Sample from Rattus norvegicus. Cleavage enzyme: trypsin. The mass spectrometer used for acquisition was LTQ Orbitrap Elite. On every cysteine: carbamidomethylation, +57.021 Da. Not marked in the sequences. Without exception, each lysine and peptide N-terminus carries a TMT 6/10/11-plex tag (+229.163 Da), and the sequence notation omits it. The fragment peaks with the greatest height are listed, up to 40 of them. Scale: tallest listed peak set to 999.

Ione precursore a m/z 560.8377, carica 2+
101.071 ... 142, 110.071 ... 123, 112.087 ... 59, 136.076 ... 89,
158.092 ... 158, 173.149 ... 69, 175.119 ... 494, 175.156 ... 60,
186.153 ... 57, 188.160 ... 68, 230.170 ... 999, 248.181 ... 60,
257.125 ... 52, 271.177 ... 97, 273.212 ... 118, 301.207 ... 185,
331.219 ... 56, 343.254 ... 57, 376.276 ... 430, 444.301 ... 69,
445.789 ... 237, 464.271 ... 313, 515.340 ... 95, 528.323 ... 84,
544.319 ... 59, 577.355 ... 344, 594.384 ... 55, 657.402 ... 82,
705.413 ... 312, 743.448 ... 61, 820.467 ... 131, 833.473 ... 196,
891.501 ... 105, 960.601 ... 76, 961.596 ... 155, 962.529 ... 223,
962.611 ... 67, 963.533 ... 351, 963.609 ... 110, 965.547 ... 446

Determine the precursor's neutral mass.
Subtract 1.00728 from the m/z and multiply the result by 2: 1119.661 Da.

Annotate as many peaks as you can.
175.12: y1
544.32: y4
657.40: y5
820.47: y6
301.21: b1
464.27: b2
577.36: b3
705.41: b4
833.47: b5
158.09: y1-NH3
271.18: y2-NH3
273.21: a1
101.07: imm Q
112.09: imm R-NH3
136.08: imm Y
230.17: tag ion

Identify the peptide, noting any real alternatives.
AYLQQLR
Estimated probability: 0.99

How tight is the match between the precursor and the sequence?
The mass error is +0.5 ppm, as the calculated m/z is 560.8374.